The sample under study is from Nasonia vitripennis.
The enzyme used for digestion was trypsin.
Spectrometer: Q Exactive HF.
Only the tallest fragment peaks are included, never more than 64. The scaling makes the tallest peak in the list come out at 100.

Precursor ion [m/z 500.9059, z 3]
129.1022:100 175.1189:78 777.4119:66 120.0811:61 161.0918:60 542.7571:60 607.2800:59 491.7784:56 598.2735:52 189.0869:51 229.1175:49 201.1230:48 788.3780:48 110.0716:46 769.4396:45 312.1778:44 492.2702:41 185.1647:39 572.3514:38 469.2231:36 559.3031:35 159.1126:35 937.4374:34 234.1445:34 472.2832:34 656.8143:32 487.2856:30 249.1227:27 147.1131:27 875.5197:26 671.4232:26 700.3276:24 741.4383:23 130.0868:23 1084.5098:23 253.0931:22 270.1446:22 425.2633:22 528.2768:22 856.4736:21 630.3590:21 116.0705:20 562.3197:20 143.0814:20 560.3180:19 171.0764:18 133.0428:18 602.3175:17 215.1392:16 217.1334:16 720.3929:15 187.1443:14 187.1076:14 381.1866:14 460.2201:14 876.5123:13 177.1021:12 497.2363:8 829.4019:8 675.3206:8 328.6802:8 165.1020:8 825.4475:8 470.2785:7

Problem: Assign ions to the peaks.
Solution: y1 175.1189, y2 312.1778, y3 425.2633, y4 562.3197, y6 720.3929, y7 777.4119, y8 937.4374, y8^2 469.2231, y9 1084.5098, y9^2 542.7571, y10^2 607.2800, y11^2 656.8143, y12^2 700.3276, b2 189.0869, y8-H2O^2 460.2201, y10-H2O^2 598.2735, b2-H2O 171.0764, b3-H2O 270.1446, a2 161.0918, internal SV-CO 159.1126, internal SV 187.1076, internal VE-CO 201.1230, internal VE 229.1175, imm. H 110.0716, imm. F 120.0811, imm. C(cam) 133.0428

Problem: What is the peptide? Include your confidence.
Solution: TSVEFC(cam)GGTHLHR, 0.99

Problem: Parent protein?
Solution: Alanine--tRNA ligase (A0A7M7QGL2), residues 719 to 731.

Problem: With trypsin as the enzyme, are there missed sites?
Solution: There are none.

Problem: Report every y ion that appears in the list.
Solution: y1, y2, y3, y4, y6, y7, y8, y9, y10, y11 and y12.

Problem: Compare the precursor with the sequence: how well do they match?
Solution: Theoretical m/z 500.9053; mass error +1.3 ppm.